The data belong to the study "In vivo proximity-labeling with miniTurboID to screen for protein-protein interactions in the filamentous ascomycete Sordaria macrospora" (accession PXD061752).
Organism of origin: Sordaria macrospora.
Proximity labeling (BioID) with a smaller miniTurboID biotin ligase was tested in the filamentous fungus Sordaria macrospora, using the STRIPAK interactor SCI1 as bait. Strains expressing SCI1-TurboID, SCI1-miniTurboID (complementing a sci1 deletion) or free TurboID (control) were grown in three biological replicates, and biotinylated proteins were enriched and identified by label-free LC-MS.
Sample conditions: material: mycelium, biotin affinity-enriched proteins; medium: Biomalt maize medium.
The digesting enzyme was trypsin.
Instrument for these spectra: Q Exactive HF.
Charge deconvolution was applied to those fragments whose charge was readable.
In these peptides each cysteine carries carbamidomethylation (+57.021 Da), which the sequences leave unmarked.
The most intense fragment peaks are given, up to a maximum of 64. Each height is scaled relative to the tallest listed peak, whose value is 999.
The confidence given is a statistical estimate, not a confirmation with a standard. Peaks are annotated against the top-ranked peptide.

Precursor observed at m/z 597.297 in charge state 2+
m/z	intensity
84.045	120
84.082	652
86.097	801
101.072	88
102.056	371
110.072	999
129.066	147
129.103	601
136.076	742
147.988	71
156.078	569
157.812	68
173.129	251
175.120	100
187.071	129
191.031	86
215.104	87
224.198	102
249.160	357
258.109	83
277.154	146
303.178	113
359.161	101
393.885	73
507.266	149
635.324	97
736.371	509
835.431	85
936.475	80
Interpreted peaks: 175.120 is y1 +R, 507.266 is y4 +AFN, 635.324 is y5 +Q, 736.371 is y6 +T, 835.431 is y7 +V, 936.475 is y8 +T, 129.066 is b2 +AG, 258.109 is b3 +E, 359.161 is b4 +T, 101.072 is a2, 84.045 is imm(E-H2O), 102.056 is imm(E)
Peptide call: AGETVTQAFNR, probability 0.99
Share of listed intensity explained: 25% | Bond coverage: 7 of 10 | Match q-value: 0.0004 | Protein: NADP-dependent oxidoreductase domain-containing protein (SMACR_02438, A0A8S8ZTM0) | Order not shown by the fragments: A1-G2, A8-N10